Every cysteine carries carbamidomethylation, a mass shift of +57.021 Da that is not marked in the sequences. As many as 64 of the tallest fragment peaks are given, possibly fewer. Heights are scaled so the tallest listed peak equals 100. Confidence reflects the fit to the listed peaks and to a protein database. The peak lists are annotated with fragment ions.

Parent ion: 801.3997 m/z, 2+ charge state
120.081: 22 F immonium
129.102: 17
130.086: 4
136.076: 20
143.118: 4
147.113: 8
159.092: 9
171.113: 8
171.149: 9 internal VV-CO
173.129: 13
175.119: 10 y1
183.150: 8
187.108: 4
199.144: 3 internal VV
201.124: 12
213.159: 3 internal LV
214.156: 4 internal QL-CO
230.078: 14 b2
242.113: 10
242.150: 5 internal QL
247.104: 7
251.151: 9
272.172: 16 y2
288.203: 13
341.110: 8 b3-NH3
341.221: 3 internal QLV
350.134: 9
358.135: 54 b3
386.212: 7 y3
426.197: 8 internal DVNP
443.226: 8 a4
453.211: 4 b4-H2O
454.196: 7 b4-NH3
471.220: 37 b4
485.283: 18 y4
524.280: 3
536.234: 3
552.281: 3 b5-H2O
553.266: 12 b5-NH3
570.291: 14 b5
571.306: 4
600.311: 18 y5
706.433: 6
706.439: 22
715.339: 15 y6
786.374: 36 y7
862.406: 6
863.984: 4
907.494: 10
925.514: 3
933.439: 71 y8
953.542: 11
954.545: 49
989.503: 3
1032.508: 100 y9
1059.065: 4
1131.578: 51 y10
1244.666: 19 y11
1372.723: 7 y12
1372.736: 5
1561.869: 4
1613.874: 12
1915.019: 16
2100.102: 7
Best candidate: DNQLVVFADDVNPR (near certain)
Modifications: none | Chemical formula: C69H108N20O24 | Theoretical neutral mass: 1600.7845 Da | Bond coverage: 12 of 13 | Organism: Nematostella vectensis | Precursor neutral mass: 1600.785 Da

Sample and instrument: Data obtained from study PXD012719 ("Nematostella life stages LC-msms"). organism=Nematostella vectensis. Digestion of the proteins employed trypsin. Instrument for these spectra: Q Exactive. Charge deconvolution was applied to those fragments whose charge was readable.